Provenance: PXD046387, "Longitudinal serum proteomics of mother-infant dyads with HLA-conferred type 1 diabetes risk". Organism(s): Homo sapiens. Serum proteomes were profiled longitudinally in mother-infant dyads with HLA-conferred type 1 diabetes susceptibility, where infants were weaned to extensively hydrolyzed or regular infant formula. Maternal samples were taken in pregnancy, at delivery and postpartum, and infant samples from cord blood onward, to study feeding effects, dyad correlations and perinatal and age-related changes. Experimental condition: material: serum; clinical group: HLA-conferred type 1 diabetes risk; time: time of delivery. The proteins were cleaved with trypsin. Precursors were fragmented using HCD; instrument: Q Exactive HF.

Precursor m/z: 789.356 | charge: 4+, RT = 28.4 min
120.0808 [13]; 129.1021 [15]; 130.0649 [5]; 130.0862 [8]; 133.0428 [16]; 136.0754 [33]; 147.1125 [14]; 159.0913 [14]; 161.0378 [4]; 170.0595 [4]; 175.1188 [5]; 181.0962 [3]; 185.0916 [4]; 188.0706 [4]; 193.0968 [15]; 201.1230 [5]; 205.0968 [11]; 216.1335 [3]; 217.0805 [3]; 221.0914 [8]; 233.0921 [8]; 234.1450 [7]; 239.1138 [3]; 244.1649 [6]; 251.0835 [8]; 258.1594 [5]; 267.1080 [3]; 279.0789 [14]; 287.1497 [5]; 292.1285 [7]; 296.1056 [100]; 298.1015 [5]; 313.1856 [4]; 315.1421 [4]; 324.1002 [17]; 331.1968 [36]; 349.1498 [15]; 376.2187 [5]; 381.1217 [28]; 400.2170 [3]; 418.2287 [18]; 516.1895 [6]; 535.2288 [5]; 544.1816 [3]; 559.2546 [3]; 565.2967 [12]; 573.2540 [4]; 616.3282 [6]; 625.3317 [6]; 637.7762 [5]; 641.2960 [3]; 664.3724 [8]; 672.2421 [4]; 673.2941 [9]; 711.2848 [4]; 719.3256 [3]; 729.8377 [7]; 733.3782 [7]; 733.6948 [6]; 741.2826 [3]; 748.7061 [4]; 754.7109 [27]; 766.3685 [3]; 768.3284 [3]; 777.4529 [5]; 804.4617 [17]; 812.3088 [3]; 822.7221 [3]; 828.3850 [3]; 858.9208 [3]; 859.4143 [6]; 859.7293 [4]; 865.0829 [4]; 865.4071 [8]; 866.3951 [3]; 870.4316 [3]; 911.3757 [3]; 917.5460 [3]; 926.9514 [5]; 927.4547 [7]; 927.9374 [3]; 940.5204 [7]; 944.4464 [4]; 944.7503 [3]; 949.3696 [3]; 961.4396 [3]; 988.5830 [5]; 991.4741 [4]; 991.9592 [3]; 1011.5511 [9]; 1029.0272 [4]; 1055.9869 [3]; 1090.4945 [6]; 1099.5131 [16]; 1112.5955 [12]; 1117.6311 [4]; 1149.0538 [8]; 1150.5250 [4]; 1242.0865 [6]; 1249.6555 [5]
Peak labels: 296.1056 [a2], 331.1968 [y3], 136.0754 [immonium Y], 381.1217 [b3], 418.2287 [y4], 324.1002 [b2], 133.0428 [a1], 1099.5131 [y19++], 129.1021 [y1-H2O], 193.0968 [YG-CO internal], 349.1498 [GYQ internal], 159.0913 [immonium W], 147.1125 [y1], 120.0808 [immonium F], 1112.5955 [y10], 565.2967 [y5], 1011.5511 [y9], 221.0914 [YG internal], 664.3724 [y6], 1149.0538 [y20++], 130.0862 [y1-NH3], 940.5204 [y8], 292.1285 [YQ internal], 927.4547 [y16++ iso1], 234.1450 [y2], 616.3282 [y11-H2O++], 1242.0865 [y21++], 516.1895 [a4], 1090.4945 [y19-H2O++], 625.3317 [y11++], 535.2288 [GYQW internal], 926.9514 [y16++], 287.1497 [QW-CO internal], 777.4529 [y7], 1249.6555 [y11], 185.0916 [SP internal], 711.2848 [b11-H2O++], 313.1856 [y3-H2O], 944.4464 [y24+++], 672.2421 [b5], 315.1421 [QW internal], 991.4741 [y17++], 544.1816 [b4], 828.3850 [y21+++], 239.1138 [HT internal], 216.1335 [y2-H2O], 217.0805 [SE internal], 766.3685 [y20+++], 1055.9869 [y18++], 400.2170 [y4-H2O], 267.1080 [EH internal]
What it could be: {"C[+57.0215]YGYQWVSEEHEEAHHTAYLVFSPSK": "99%"}
Share of listed intensity explained: 68%; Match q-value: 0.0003; Protein: Alpha-2-macroglobulin (A2M, P01023); Position in protein: 431-456; Organism: Homo sapiens; Termini: one end was not made by the enzyme; Order taken from the database: C1-Y2, H11-H15